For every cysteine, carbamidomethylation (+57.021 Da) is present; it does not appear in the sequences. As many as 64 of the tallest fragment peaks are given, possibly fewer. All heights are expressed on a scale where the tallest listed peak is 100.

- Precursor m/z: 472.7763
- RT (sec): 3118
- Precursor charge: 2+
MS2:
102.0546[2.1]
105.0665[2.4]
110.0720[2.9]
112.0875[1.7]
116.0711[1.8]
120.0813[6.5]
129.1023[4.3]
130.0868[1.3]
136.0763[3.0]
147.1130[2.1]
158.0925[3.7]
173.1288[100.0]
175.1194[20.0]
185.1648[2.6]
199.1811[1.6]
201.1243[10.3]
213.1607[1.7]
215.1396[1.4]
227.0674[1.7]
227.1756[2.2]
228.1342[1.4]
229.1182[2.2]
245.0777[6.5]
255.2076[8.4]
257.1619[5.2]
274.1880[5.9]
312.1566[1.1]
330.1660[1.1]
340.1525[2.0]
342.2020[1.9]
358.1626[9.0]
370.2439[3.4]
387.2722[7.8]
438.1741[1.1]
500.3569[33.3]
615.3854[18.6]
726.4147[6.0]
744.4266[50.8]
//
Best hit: SIEDILVR (prob. 99%)
Theoretical neutral mass: 943.5338 Da; Explained intensity: 89%; Bonds covered: 6 of 7; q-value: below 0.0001; Protein: UvrABC system protein B (uvrB, A0AA87NSV6); Protein positions: 589-596; Order taken from the database: S1-I2
Annotated peaks:
102.0546: immonium E
112.0875: immonium R-NH3
158.0925: y1-NH3
173.1288: a2
175.1194: y1
185.1648: int. LV-CO
199.1811: int. IL-CO
201.1243: b2
213.1607: int. LV
227.0674: int. ED-H2O
227.1756: int. IL
229.1182: int. DI
245.0777: int. ED
257.1619: y2-NH3
274.1880: y2
312.1566: b3-H2O
330.1660: b3
340.1525: int. IED-H2O
342.2020: int. DIL
358.1626: int. IED
370.2439: y3-NH3
387.2722: y3
500.3569: y4
615.3854: y5
726.4147: y6-H2O
744.4266: y6

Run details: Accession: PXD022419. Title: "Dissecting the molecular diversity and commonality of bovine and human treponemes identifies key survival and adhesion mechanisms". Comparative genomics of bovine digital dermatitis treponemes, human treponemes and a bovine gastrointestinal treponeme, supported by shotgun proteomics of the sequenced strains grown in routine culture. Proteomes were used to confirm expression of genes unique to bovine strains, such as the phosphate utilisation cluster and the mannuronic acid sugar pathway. The sample: material: cell pellet. Digestion: trypsin. For these measurements the instrument was Q Exactive.